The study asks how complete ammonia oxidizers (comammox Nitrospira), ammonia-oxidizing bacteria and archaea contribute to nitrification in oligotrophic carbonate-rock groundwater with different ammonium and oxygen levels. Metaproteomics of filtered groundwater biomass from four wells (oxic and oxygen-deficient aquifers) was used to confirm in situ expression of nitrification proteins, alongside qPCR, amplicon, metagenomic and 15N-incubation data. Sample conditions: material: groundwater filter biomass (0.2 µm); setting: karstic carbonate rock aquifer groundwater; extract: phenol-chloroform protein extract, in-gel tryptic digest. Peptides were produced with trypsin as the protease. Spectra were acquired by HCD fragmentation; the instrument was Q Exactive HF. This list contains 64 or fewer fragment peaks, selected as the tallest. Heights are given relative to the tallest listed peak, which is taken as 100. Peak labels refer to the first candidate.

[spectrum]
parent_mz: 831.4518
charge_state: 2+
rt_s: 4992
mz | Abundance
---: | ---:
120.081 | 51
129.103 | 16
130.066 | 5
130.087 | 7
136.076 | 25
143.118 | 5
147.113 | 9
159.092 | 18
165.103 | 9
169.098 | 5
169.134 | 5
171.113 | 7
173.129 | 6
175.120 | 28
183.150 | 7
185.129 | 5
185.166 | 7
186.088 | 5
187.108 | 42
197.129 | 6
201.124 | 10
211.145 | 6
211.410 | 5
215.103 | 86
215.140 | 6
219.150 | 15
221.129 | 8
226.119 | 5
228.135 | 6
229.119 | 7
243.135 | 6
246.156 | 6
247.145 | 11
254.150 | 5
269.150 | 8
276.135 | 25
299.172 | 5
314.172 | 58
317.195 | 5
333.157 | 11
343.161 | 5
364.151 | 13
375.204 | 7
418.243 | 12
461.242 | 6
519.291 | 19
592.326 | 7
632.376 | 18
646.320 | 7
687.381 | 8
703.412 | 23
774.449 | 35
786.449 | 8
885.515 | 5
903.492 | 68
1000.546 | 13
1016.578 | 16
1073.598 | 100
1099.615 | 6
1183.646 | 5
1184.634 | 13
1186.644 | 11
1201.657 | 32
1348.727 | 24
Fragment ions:
- 175.120: y1
- 246.156: y2
- 317.195: y3
- 418.243: y4
- 519.291: y5
- 632.376: y6
- 703.412: y7
- 774.449: y8
- 903.492: y9
- 1016.578: y10
- 1073.598: y11
- 1201.657: y12
- 1348.727: y13
- 215.103: b2
- 314.172: b3
- 461.242: b4
- 646.320: b6
- 1183.646: y12-H2O
- 1184.634: y12-NH3
- 592.326: y12-H2O 2+
- 187.108: a2
- 143.118: int(GI-CO)
- 171.113: int(GI)
- 185.129: int(AL)
- 186.088: int(QG)
- 197.129: int(LT-H2O)
- 215.140: int(LT)
- 219.150: int(VF-CO)
- 243.135: int(IE)
- 247.145: int(VF)
- 276.135: int(FQ)
- 299.172: int(QGI)
- 333.157: int(FQG)
- 375.204: int(VFQ)
- 120.081: immonium F
Sequence: DVVFQGIEAALTTAAR
Conf.: high
PTMs: none
Molecular formula: C73H120N20O24
Monoisotopic mass: 1660.8784 Da
Intensity explained: 76%
Bond coverage: 14 of 15
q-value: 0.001
Neutral mass: 1660.889 Da
Order not fixed by the main ion series: D1-V2